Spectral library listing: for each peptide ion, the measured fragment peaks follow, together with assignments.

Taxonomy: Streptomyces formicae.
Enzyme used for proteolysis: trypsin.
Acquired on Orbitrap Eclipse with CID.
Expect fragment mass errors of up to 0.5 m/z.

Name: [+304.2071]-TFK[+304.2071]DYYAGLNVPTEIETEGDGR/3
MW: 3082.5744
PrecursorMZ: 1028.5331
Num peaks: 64
550.77 17 b4^2
551.36 4
632.31 4 b5^2
634.31 5 y6
713.98 13 b6^2
749.38 15 b7^2
750.01 7
763.36 6 y7
777.92 15 b8^2
778.52 4
820.41 4 y16-H2O^2
834.41 19 b9^2
834.97 12
876.49 8 y8
877.46 7
878.09 3
891.03 7
891.49 51 b10^2
892.03 30
907.55 3
927.01 7
927.53 4
940.97 80 b11^2
941.61 48
993.78 3
997.54 4
1100.69 4 b4
1104.55 4 b14^2
1105.05 4
1106.44 3 y10
1160.98 4
1161.54 4
1185.49 5
1203.53 100 y11
1204.52 37 y11 iso1
1205.55 4
1225.64 4 b16^2
1226.15 4
1302.64 11 y12
1303.64 5 y12 iso1
1340.66 4 b18^2
1341.28 4
1416.67 17 y13
1417.63 10 y13 iso1
1418.15 3
1426.72 18 b6 or b20^2
1427.31 22
1453.71 4
1454.23 3
1462.14 15
1462.66 19
1463.16 12
1463.68 13
1464.19 12
1464.72 8
1465.21 8
1465.71 5
1586.79 10 y15
1587.72 6 y15 iso1
1657.80 7 y16
1658.77 4 y16 iso1
1880.96 6 b11
1983.86 7 y18
1984.88 5 y18 iso1
Probability correct: 99%

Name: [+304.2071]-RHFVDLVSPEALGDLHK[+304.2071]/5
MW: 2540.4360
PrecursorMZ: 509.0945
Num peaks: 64
201.16 5
289.14 4
351.18 10 y3^2
353.19 4
387.21 3
391.42 6
414.19 4
420.23 23
420.64 11 b8^3
422.66 5
428.58 100 y9^3
429.05 63
435.71 5
437.28 22 y5^2
437.80 11
446.75 7
451.32 4 y1
452.60 8
457.82 42 y10^3
469.73 8
475.27 13
486.65 4
491.26 6
493.86 15 y6^2
494.37 6
495.81 23 b10^3
500.29 16
501.98 10
519.82 3
525.29 4
529.05 5
529.49 28 y7^2
536.94 13 b6^2
537.44 3
543.25 5
556.93 7
557.39 6
585.38 3
586.37 34 b7^2
586.83 20
587.43 10
588.38 7
593.89 6
608.30 3
614.53 5
620.85 12 b8-H2O^2
621.37 6
621.83 3
629.85 68 b8^2
630.39 37
630.95 10
631.33 6
642.43 31 y9^2
642.96 7
643.35 5
686.09 9 y10^2
686.68 4
742.87 4 b10^2
743.41 6
746.59 3
748.34 4
778.39 9 b11^2
778.93 9
817.42 23
Probability correct: 99%

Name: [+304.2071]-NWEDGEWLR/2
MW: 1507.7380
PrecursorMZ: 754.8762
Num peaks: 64
272.17 5
419.24 9 b1
451.27 6
452.25 5
474.22 21 y3
565.38 6
577.40 3 a2
605.38 4 b2
620.40 3
660.39 100 y5
661.33 9 y5 iso1
666.37 4
686.29 4
702.22 5
705.23 3
713.87 4
714.80 4
719.64 33
720.08 26
724.07 4
724.66 3
728.21 5
733.62 4
734.42 14 b3
737.39 4
745.83 11 precursor-H2O^2
746.37 18
775.33 9 y6
797.13 3
797.84 3
834.47 3
849.38 90 b4
850.13 4
850.52 4
854.02 5
866.90 3
867.98 4
868.51 4
872.98 3
875.50 3
891.42 5
904.29 4
932.42 4
1035.49 33 b6
1036.24 3
1090.53 12 y8
1091.49 3 y8 iso1
1204.56 4 b7-NH3
1221.58 12 b7
1276.57 3
1277.56 3
1279.52 8
1334.64 14 b8
1335.51 3 b8 iso1
1347.55 12
1348.60 43
1349.57 22
1350.62 22
1351.63 35
1352.58 17
1353.65 21
1354.58 24
1371.69 3
1378.68 3
Probability correct: 99%

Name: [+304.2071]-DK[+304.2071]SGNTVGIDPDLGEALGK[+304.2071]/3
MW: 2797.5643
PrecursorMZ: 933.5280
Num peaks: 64
420.19 5 b1
451.29 6 y1
508.27 15 y2
509.24 9
602.33 6 y9^2
602.88 5
606.79 5
621.61 6
622.32 6
655.80 9
656.38 12 b7^2
684.40 11 b8^2
684.95 8
692.47 14 y4
740.85 15 b9^2
741.36 12
741.91 4
789.92 5
798.37 71
798.93 100 b10^2
799.49 24
860.42 15 y6-H2O
860.93 46
873.32 11
873.89 43
878.61 18 y6
879.47 9 y6 iso1
904.46 7
904.95 15 b12^2
905.41 7
960.89 6
961.47 9 b13^2
991.56 12 y7
992.60 7 y7 iso1
1054.13 5
1054.44 11 b15^2
1054.92 7
1090.08 15
1090.55 6
1146.05 8
1146.57 18 b17^2
1147.18 9
1175.10 6 b18^2
1190.68 6
1203.68 51 y9
1204.67 51
1205.64 10
1310.59 6
1311.67 5
1318.58 6 y10
1318.98 6
1319.66 14
1320.21 13
1320.69 12
1321.12 7
1321.67 10
1322.12 9
1322.56 9
1323.13 9
1480.88 6 b9
1488.81 10 y12
1489.83 6 y12 iso1
1595.86 7 b10
1596.85 9
Probability correct: 99%

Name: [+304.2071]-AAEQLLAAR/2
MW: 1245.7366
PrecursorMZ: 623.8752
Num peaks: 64
323.17 7
376.26 20 b1
409.22 19
447.23 8 b2
451.29 17
453.07 7
465.82 19
470.19 8
471.15 8
475.30 7
487.73 10
508.31 26
509.28 16
571.06 11
572.46 12
576.32 23 b3
588.52 9
588.95 19
595.33 44
596.37 44
597.14 19
597.53 15
597.90 16
598.49 7
599.12 10
602.77 11
606.07 56
606.60 23
609.31 7
614.82 64 precursor-H2O^2
615.27 36
615.61 7
634.18 14
635.29 7
651.37 14
652.19 12
671.39 22 y6
704.34 24 b4
748.48 7
756.54 7
758.47 27
759.43 39
766.43 8
791.49 12
800.52 8
817.48 23 b5
857.21 7
871.49 25 y8
887.45 12
924.48 8
930.52 19 b6
942.45 13
974.54 9
1001.62 10 b7
1017.51 26
1072.59 17 b8
1085.61 24
1086.60 89
1087.62 33
1088.56 47
1089.60 100
1090.61 72
1091.61 91
1092.56 63
Probability correct: 99%

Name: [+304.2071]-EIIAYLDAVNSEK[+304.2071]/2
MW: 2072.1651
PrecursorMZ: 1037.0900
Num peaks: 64
434.18 37 b1
451.32 31 y1
547.31 39 b2
580.36 12 y2
632.39 6 a3
660.41 63 b3
661.09 7
667.39 29 y3
731.44 71 b4
764.36 7 y4-NH3
781.45 62 y4
782.43 8 y4 iso1
866.52 7 a5
880.49 27 y5
894.46 64 b5
950.50 6
951.52 100 y6
952.51 11 y6 iso1
979.60 5 a6
983.48 5
1006.69 6
1007.62 48 b6
1008.68 7 b6 iso1
1014.20 8
1018.37 5
1019.12 27
1019.57 8
1027.97 6 precursor-H2O^2
1066.52 52 y7
1122.60 100 b7
1123.10 6
1123.65 8
1179.63 54 y8
1180.60 6 y8 iso1
1193.67 44 b8
1292.75 63 b9
1293.80 7 b9 iso1
1325.52 7 y9-NH3
1342.72 74 y9
1343.59 10 y9 iso1
1396.65 6 y10-NH3
1406.77 31 b10
1413.70 82 y10
1414.65 16 y10 iso1
1493.79 12 b11
1509.77 5 y11-NH3
1526.77 45 y11
1527.22 6
1527.85 14
1604.78 9 b12-H2O
1605.81 6
1622.83 29 b12
1623.80 7 b12 iso1
1639.88 34 y12
1640.73 7 y12 iso1
1843.93 12
1911.93 7
1912.98 38
1913.89 9
1915.02 12
1916.00 43
1916.98 29
1917.97 32
1918.95 24
Probability correct: 99%